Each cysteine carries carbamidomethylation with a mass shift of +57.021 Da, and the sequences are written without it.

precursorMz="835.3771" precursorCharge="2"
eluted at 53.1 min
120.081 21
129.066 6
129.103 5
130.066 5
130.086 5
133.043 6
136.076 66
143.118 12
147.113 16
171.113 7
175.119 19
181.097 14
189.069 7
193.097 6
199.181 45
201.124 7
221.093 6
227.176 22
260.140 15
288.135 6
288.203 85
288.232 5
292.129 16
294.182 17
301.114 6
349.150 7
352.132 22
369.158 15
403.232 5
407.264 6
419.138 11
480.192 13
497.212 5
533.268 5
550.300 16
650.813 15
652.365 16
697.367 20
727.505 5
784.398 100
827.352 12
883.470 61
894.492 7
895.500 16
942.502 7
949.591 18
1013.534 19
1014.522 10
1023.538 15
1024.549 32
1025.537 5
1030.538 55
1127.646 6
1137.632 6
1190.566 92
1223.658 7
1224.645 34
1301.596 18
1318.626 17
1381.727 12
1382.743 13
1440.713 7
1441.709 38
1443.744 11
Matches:
#1 MGYQCFVSFFDLR: 99%
Mods: only the fixed ones; Calculated monoisotopic mass: 1668.7429 Da; Matched intensity: 56%; Source protein: Eukaryotic translation initiation factor 3 subunit I (EIF3I, Q13347)
Ions assigned:
m/z 120.081: imm. F
m/z 133.043: imm. C(cam)
m/z 136.076: imm. Y
m/z 175.119: y1
m/z 189.069: b2
m/z 193.097: internal GY-CO
m/z 221.093: internal GY
m/z 288.203: y2
m/z 292.129: internal YQ
m/z 349.150: internal GYQ
m/z 352.132: b3
m/z 403.232: y3
m/z 480.192: b4
m/z 533.268: y4-NH3
m/z 550.300: y4
m/z 650.813: y10-H2O^2+
m/z 697.367: y5
m/z 784.398: y6
m/z 883.470: y7
m/z 1030.538: y8
m/z 1190.566: y9
m/z 1301.596: y10-NH3
m/z 1318.626: y10
Probably co-isolated: LLGCSLEELSSAIFK [z=2] - y1 147.113, b2 227.176, y2 294.182, y3 407.264, y6 652.365, y8 894.492, y9 1023.538, y11 1223.658, y13 1440.713

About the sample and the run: Sample source (organism): Homo sapiens. Sample conditions: run type: fraction series; strain: Hep3B; material: cells; health: hepatocellular carcinoma; method: Q Exactive, data-dependent LC-MS/MS; fraction: fraction 19. Fragmentation technique: HCD.